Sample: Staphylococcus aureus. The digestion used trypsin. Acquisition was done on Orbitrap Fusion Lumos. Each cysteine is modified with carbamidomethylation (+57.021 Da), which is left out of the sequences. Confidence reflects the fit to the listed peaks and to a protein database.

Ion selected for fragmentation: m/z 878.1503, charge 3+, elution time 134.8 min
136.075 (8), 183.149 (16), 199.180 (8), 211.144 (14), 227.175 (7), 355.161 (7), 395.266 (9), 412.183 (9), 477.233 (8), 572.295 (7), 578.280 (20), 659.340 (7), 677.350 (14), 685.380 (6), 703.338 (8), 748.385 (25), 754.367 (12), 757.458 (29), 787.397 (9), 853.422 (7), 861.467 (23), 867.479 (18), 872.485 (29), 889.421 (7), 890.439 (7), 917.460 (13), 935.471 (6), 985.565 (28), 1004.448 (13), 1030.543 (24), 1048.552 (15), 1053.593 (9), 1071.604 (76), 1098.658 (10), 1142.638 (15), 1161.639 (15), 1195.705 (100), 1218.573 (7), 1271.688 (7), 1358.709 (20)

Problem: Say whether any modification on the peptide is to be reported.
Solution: Yes. Mods: deamidation on N23.

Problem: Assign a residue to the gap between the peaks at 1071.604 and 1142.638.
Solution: Gap: 71.034 | Match: alanine (A) | Residue mass: 71.037

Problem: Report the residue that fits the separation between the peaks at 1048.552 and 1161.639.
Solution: Delta = 113.087; match: leucine or isoleucine (L/I) (residue mass 113.084).

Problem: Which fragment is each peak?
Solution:
1071.60 → y11
872.49 → prec-NH3^3
748.39 → y8
1030.54 → b9-H2O
861.47 → y9
578.28 → y6
1358.71 → y14
867.48 → b8-H2O
183.15 → PI-CO internal
1142.64 → y12
1048.55 → b9
1161.64 → b10
211.14 → PI internal
677.35 → y7
1053.59 → y11-H2O
395.27 → APII internal
477.23 → y5
199.18 → a2
136.08 → immonium Y
1271.69 → y13
659.34 → y7-H2O
227.18 → b2
685.38 → b6

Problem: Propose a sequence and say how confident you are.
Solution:
1. ILTEVELSYLISEAPIIAVTGTN[Deamidated]GK	probable

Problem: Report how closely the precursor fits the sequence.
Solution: Using the theoretical m/z of 878.1492, one obtains an error of +1.2 ppm.

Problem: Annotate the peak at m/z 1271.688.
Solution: m/z 1271.688 = y13; the last 13 residues (EAPIIAVTGTNGK), charge 1+.